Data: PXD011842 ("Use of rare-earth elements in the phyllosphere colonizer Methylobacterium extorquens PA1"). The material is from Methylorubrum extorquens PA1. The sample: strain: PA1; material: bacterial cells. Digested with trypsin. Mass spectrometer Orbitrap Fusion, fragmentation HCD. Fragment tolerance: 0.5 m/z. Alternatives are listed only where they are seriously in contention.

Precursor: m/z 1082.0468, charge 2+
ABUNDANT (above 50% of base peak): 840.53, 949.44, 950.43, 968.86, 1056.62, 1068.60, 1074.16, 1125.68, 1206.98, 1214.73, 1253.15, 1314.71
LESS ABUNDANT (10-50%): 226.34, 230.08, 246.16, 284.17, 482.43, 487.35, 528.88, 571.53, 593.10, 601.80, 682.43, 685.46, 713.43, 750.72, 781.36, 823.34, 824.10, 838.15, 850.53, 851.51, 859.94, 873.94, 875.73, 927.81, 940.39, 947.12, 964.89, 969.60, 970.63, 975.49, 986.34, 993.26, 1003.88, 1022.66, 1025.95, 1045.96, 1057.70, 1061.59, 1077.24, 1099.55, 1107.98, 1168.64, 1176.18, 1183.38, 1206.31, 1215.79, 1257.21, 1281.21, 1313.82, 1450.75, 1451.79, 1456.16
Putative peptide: LDGQWLHVGTPEAIEAAEAR (90%)
Modifications: none; Elemental formula: C95H147N27O31; Theoretical neutral mass: 2162.0756 Da; Error: +1.6 ppm; Intensity explained: 25%; Bonds covered: 8 of 19
Interpreted peaks: 1214.73 [y12] | 1056.62 [y10] | 949.44 [b8] | 850.53 [b7] | 1057.70 [y10 isotope] | 1215.79 [y12 isotope] | 1025.95 [y19++] | 1451.79 [y14 isotope] | 1450.75 [y14] | 824.10 [b15++] | 685.46 [a6] | 246.16 [y2] | 1313.82 [y13] | 713.43 [b6] | 528.88 [y10++] | 875.73 [y16++]